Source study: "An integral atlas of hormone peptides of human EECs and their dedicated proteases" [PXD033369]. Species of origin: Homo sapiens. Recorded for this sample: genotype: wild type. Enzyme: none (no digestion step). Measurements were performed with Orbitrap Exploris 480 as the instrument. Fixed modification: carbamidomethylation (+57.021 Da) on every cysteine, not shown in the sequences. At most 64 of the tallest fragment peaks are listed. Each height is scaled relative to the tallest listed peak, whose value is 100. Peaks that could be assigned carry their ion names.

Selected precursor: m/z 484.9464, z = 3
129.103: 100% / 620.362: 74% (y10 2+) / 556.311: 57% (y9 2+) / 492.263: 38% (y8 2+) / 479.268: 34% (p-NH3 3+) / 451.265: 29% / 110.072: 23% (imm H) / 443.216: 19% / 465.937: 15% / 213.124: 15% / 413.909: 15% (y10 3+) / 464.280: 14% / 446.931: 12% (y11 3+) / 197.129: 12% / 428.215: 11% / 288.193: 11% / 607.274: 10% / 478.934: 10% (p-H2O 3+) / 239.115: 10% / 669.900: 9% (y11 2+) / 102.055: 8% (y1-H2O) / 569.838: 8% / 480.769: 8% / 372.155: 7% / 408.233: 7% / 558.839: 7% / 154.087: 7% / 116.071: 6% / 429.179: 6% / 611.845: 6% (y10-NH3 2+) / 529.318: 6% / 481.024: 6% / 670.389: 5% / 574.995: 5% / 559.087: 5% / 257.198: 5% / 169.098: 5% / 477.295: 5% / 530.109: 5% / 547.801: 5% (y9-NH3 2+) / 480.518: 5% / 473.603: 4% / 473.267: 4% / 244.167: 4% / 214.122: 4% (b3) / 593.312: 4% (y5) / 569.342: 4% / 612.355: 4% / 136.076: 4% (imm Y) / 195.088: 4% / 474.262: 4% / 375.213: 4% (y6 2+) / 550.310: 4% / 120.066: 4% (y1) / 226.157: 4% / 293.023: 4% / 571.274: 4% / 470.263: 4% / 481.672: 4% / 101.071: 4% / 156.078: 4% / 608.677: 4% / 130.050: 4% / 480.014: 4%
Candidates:
1) GGVKKPHRYRPGT (prob. 99%)
Modified residues: none
Precursor mass error: +4.4 ppm
Matched intensity: 42%
Cleavages seen: 7 of 12
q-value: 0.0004
Order not fixed by the main ion series: P6-H7, Y9-G12